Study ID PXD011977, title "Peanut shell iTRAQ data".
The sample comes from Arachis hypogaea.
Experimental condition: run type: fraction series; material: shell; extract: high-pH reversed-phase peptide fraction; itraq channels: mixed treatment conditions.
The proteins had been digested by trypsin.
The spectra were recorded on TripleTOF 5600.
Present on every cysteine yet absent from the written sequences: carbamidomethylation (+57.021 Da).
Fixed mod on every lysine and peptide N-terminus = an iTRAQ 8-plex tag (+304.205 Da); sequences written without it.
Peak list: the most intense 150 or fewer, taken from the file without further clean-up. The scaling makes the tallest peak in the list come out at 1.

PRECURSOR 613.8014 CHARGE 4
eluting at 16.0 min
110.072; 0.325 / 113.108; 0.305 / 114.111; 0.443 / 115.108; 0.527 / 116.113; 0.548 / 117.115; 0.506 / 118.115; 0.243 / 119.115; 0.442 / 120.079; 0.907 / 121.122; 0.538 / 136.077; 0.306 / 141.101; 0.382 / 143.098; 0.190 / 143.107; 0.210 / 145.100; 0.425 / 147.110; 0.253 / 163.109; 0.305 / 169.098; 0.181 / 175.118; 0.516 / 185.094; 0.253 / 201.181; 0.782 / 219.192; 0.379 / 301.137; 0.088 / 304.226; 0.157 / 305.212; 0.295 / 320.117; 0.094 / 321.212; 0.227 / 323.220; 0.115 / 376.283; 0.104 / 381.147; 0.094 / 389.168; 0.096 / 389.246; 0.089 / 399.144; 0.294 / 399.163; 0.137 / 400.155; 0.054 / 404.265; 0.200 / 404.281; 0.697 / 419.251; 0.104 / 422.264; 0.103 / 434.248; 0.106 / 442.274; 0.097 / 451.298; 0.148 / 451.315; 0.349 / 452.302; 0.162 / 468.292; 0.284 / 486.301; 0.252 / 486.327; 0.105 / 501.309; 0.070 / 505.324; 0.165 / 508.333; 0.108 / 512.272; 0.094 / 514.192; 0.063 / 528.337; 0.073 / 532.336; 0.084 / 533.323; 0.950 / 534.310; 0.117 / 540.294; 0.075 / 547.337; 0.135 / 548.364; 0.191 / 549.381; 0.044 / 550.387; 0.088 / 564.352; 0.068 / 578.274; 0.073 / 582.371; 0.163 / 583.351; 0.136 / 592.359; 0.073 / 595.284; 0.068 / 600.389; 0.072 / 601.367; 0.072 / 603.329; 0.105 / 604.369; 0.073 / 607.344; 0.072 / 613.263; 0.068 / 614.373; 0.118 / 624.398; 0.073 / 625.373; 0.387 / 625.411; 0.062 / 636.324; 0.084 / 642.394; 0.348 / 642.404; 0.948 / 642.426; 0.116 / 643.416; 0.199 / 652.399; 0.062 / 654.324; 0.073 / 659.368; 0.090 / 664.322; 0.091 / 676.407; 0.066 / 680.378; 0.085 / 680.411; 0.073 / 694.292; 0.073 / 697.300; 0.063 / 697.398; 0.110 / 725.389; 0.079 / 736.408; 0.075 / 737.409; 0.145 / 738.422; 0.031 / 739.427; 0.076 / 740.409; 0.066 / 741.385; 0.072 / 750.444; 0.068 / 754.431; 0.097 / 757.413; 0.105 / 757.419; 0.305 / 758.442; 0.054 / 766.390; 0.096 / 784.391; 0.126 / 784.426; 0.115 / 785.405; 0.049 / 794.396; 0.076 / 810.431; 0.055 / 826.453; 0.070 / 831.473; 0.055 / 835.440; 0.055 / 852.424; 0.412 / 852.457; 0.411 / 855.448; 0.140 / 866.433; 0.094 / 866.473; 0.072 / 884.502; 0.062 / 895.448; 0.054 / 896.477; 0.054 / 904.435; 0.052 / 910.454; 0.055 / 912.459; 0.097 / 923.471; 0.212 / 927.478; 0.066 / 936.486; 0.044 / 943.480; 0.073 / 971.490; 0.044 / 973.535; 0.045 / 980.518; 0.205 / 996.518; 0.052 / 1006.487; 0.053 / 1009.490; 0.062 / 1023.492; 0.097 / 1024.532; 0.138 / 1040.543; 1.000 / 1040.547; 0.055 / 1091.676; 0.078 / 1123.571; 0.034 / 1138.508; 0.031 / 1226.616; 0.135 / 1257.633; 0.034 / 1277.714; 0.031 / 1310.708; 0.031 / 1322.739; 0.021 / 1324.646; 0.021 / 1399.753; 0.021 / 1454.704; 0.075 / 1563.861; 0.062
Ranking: {"VEFGDATTTADPADDPTIRR": "firm"}
Formula: C97[13C]7H166N29[15N]O38 | Calculated mass: 2451.2185 Da | Precursor error: -17.1 ppm | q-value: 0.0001 | Protein: Pyrophosphate--fructose 6-phosphate 1-phosphotransferase subunit alpha (PFP-ALPHA, A0A445B0R4) | Position in protein: 71-90 | Organism: Arachis hypogaea
Assignments:
y9 1040.543
b2 533.323
y5 642.404
b1 404.281
tag reporter 116.113
tag reporter 121.122
tag reporter 115.108
y1 175.118
tag reporter 117.115
tag reporter 114.111
tag reporter 119.115
b5 852.424
y5-NH3 625.373
tag reporter 113.108
y6 757.419
whole tag 305.212
int PTIR 468.292
tag reporter 118.115
b6 923.471
a2 505.324
b4 737.409
b7 1024.532
b9 1226.616
a1 376.283
int DATT 389.168
y9-NH3^2 512.272
y12^2 664.322
b3 680.378
y6-H2O 739.427
y5-H2O 624.398
y8 943.480
y6-NH3 740.409
a3 652.399